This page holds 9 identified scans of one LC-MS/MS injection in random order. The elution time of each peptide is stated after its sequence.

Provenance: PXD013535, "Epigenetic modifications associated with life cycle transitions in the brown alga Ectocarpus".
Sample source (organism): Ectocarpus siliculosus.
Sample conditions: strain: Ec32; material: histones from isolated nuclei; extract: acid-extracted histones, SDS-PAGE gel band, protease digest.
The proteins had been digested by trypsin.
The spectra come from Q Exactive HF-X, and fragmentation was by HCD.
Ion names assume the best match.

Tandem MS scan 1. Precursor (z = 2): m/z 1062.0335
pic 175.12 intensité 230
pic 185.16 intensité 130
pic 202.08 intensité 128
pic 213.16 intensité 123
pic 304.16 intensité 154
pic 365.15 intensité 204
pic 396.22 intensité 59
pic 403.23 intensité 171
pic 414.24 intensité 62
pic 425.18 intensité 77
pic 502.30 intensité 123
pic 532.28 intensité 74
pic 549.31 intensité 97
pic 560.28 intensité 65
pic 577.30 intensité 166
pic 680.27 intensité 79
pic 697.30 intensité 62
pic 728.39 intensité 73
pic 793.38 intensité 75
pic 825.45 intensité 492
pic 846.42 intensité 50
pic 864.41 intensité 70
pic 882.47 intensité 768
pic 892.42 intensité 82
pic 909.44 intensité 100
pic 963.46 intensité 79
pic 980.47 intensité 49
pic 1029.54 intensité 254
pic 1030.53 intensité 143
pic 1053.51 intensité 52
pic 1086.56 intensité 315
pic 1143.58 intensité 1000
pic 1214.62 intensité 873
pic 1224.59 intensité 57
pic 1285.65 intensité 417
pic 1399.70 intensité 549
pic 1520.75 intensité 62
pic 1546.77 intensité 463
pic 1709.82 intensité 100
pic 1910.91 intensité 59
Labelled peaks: {"y1": 175.12, "a2": 185.16, "int(SN)": 202.08, "b2": 213.16, "y2": 304.16, "int(SNY)": 365.15, "b4-H2O": 396.22, "y3": 403.23, "b4": 414.24, "int(NYF)": 425.18, "y4": 502.30, "a5": 549.31, "b5-NH3": 560.28, "b5": 577.30, "y6": 728.39, "y7": 825.45, "y8": 882.47, "b8-NH3": 892.42, "b8": 909.44, "b9-NH3": 963.46, "y9": 1029.54, "prec-NH3(2+)": 1053.51, "y10": 1086.56, "y11": 1143.58, "y12": 1214.62, "y13": 1285.65, "y14": 1399.70, "y15": 1546.77, "y16": 1709.82, "y18": 1910.91}
Candidate: LVSNYFNAAGGFGPPEVVER
Reliability: high
RT: 77.4 min

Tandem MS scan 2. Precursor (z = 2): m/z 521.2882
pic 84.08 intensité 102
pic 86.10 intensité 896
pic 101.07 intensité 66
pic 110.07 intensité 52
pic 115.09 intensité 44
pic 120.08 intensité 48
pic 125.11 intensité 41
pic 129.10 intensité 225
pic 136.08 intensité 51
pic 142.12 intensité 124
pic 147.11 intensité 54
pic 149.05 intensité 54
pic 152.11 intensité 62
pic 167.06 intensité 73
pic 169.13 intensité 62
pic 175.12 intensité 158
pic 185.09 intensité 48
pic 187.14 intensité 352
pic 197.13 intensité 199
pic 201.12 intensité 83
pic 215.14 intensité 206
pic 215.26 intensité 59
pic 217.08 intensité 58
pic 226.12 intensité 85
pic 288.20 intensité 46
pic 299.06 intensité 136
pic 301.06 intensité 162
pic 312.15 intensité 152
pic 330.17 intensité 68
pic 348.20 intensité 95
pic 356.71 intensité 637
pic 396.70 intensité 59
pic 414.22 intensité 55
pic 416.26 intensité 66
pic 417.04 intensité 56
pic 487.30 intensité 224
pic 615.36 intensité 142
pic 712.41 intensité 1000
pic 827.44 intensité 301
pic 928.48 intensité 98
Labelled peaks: {"Imm-L/I": 86.10, "Imm-Q": 101.07, "y1": 175.12, "a2": 187.14, "b2-H2O": 197.13, "b2": 215.14, "int(TD)": 217.08, "int(PQ)": 226.12, "y2": 288.20, "b3-H2O": 312.15, "b3": 330.17, "y6-NH3(2+)": 348.20, "y6(2+)": 356.71, "y7(2+)": 414.22, "y3": 416.26, "y4": 487.30, "y5": 615.36, "y6": 712.41, "y7": 827.44, "y8": 928.48}
Candidate: LTDPQAQIR
Reliability: high
RT: 33.5 min

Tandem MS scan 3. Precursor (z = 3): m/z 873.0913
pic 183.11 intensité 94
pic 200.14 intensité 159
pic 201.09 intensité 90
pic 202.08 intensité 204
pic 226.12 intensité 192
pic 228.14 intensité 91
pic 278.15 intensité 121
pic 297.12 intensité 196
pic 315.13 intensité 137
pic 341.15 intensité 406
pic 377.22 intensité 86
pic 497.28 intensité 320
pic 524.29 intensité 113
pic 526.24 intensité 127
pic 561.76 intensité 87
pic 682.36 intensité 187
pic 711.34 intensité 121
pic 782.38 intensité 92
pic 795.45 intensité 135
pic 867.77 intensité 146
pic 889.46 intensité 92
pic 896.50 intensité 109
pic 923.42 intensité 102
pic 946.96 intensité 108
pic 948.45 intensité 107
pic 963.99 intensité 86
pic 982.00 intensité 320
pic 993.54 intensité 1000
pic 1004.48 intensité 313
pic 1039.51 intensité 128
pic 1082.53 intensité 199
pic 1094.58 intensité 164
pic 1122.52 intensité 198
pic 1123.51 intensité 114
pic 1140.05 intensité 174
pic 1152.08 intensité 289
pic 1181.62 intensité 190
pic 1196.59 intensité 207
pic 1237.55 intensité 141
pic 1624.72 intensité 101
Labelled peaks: {"b2": 201.09, "int(SN)": 202.08, "int(PQ)": 226.12, "y2": 278.15, "b3-H2O": 297.12, "b3": 315.13, "int(PQD)": 341.15, "y3": 377.22, "y9(2+)": 497.28, "y4": 524.29, "b10(2+)": 561.76, "y6": 682.36, "int(PDRVDQ)": 711.34, "y7": 795.45, "y8": 896.50, "y18(2+)": 982.00, "y9": 993.54, "y19(2+)": 1039.51, "y10": 1094.58, "b10": 1122.52, "y21(2+)": 1152.08, "y11": 1181.62, "b11": 1237.55, "b15": 1624.72}
Candidate: (+42.01)-ASNPQDPDRVDQASTPTLSAFVMK
Reliability: high
RT: 77.3 min

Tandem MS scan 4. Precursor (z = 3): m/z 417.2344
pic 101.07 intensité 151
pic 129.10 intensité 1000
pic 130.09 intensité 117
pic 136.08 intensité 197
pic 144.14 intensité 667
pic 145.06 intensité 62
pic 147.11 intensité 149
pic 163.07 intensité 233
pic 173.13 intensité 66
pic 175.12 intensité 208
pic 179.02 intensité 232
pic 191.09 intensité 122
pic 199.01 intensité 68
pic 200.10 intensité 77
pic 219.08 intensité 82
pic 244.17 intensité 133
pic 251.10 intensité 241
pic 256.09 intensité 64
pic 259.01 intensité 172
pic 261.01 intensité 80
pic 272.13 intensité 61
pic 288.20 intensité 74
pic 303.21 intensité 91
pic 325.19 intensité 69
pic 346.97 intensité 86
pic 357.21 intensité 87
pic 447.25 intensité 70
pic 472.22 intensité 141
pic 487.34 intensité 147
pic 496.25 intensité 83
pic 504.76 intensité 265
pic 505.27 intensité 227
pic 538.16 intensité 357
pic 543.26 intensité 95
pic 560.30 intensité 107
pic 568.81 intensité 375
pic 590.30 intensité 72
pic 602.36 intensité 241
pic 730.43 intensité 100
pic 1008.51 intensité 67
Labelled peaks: {"Imm-Q": 101.07, "y1-H2O": 129.10, "y1-NH3": 130.09, "Imm-Y": 136.08, "y1": 147.11, "y4(2+)": 244.17, "y2": 303.21, "y7(2+)": 447.25, "y4": 487.34, "y8-NH3(2+)": 496.25, "y8(2+)": 504.76, "y9-NH3(2+)": 560.30, "y9(2+)": 568.81, "y5": 602.36, "y6": 730.43, "y8": 1008.51}
Candidate: IKDYQDAIRK
Reliability: high
RT: 24.8 min

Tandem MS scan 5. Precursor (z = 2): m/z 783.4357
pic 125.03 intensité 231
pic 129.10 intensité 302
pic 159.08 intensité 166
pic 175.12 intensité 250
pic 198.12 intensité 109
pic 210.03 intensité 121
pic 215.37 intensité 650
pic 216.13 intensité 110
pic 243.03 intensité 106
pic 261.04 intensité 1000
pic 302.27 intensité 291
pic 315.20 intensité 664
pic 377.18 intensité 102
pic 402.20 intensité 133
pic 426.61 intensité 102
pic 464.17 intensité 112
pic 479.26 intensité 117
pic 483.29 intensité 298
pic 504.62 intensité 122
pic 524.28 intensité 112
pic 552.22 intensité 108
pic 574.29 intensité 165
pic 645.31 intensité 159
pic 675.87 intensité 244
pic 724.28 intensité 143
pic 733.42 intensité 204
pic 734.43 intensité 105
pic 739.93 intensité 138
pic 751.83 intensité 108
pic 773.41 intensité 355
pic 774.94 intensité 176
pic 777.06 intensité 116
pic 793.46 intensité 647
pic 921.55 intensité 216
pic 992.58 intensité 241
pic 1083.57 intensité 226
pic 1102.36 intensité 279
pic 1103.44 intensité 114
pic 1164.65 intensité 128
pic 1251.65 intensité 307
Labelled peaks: {"y1-H2O": 129.10, "b2-H2O": 198.12, "b2": 216.13, "y3": 315.20, "b4": 402.20, "int(PAAAPA)": 479.26, "y5": 483.29, "b6": 574.29, "b7": 645.31, "y15(2+)": 675.87, "y16(2+)": 739.93, "b8": 773.41, "y9": 793.46, "y10": 921.55, "y11": 992.58, "b12": 1083.57, "y13": 1164.65, "b14": 1251.65}
Candidate: SKADTAAKPAAAPAPAK
Reliability: high
RT: 19.8 min

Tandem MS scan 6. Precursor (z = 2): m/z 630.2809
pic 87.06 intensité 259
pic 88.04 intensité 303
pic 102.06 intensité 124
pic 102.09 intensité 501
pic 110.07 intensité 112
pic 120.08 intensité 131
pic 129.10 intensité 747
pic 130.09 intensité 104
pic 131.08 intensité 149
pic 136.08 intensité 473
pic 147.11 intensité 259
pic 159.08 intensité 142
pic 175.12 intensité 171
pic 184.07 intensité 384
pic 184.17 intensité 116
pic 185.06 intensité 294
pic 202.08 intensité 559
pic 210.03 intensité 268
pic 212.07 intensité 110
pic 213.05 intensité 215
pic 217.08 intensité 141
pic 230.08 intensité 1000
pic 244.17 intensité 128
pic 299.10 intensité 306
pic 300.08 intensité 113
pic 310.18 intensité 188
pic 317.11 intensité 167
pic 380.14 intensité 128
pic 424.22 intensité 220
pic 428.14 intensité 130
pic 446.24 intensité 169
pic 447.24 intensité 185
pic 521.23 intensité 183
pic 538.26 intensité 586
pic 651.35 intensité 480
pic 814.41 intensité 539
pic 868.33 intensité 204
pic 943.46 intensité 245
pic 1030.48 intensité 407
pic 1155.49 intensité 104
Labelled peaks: {"a1": 87.06, "Imm-D": 88.04, "Imm-E": 102.06, "y1-H2O": 129.10, "y1-NH3": 130.09, "Imm-Y": 136.08, "y1": 147.11, "a2": 202.08, "b2-H2O": 212.07, "b2-NH3": 213.05, "int(SE)": 217.08, "b2": 230.08, "b3-H2O": 299.10, "b3-NH3": 300.08, "y2": 310.18, "b3": 317.11, "int(SEY)": 380.14, "y3": 424.22, "b4-H2O": 428.14, "y4-NH3": 521.23, "y4": 538.26, "y5": 651.35, "y6": 814.41, "y7": 943.46, "y8": 1030.48}
Candidate: NDSEYINNYK
Reliability: high
RT: 34.8 min

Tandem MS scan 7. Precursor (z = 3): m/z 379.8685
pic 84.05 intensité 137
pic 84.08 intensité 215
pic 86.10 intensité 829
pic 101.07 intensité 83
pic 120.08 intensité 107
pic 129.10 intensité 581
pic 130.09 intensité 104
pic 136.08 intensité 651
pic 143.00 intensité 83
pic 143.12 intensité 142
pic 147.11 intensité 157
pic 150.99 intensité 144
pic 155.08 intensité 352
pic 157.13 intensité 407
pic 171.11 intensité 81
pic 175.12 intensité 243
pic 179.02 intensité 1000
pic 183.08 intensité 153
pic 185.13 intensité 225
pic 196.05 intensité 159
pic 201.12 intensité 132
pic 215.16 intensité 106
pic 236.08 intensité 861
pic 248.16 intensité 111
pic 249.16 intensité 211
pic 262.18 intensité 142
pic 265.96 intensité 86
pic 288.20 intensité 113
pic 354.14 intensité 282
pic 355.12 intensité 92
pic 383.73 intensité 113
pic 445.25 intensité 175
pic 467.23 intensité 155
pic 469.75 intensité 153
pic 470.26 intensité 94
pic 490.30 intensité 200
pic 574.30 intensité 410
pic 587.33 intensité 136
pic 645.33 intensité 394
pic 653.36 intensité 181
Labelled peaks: {"Imm-Q-NH3": 84.05, "Imm-K-NH3": 84.08, "Imm-L/I": 86.10, "a1": 101.07, "y1-H2O": 129.10, "y1-NH3": 130.09, "Imm-Y": 136.08, "y1": 147.11, "b2-NH3": 183.08, "y2": 248.16, "b4-H2O": 354.14, "b4-NH3": 355.12, "y6(2+)": 383.73, "b5-H2O": 467.23, "y8(2+)": 469.75, "y4": 490.30, "y5": 653.36}
Candidate: QAGDLYNKTK
Reliability: high
RT: 20.7 min

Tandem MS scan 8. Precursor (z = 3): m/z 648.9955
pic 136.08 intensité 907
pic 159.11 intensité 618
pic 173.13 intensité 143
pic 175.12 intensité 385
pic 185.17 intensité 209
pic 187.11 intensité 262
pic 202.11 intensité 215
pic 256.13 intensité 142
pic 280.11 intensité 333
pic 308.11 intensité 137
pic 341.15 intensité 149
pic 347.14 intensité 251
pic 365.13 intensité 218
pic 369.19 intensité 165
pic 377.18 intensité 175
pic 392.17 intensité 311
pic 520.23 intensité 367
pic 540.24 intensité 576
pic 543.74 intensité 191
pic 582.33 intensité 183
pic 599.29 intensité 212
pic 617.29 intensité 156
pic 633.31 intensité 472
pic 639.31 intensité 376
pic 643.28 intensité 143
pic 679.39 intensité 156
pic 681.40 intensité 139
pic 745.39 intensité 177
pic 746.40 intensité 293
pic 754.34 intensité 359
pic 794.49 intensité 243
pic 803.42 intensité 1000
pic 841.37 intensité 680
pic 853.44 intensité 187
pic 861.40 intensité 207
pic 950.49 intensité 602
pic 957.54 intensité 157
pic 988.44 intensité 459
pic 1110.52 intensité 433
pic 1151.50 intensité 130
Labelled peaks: {"Imm-Y": 136.08, "y1": 175.12, "a2": 185.17, "int(PGGE)": 341.15, "y3": 377.18, "y4": 540.24, "int(PGGELY)": 617.29, "y5": 639.31, "b7": 681.40, "y6": 754.34, "y7": 841.37, "b9": 957.54, "y8": 988.44, "y9": 1151.50}
Candidate: VLKPGGELYFSDVYSDR
Reliability: high
Likely interfering peptide: SVC(+57.02)FGLLQGC(+57.02)R, charge 2, m/z 648.81; its peaks: b2 187.11, b3 347.14, y3 392.17, y4 520.23, y5 633.31, y6 746.40, y7 803.42, y8 950.49, y9 1110.52
RT: 61.8 min

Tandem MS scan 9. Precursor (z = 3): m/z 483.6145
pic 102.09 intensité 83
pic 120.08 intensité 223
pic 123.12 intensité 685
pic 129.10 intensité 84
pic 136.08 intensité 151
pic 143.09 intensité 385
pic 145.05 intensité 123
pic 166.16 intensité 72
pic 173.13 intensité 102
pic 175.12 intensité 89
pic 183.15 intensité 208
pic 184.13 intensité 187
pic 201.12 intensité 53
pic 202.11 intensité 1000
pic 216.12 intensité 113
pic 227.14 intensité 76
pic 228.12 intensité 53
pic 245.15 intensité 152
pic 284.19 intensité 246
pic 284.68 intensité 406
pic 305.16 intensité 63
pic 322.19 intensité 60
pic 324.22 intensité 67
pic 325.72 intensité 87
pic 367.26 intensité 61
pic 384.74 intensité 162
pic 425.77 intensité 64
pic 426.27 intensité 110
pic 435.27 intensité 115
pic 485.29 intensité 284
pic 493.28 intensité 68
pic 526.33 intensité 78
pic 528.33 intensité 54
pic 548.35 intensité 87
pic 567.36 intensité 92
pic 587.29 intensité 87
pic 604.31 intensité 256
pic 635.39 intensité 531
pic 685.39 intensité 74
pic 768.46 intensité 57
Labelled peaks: {"Imm-F": 120.08, "y1": 175.12, "y2-NH3": 305.16, "y2": 322.19, "y3": 435.27, "y4": 548.35, "b5-NH3": 587.29, "b5": 604.31, "y5": 635.39}
Candidate: KVM(+15.99)TQPISLIFR
Reliability: high
RT: 58.8 min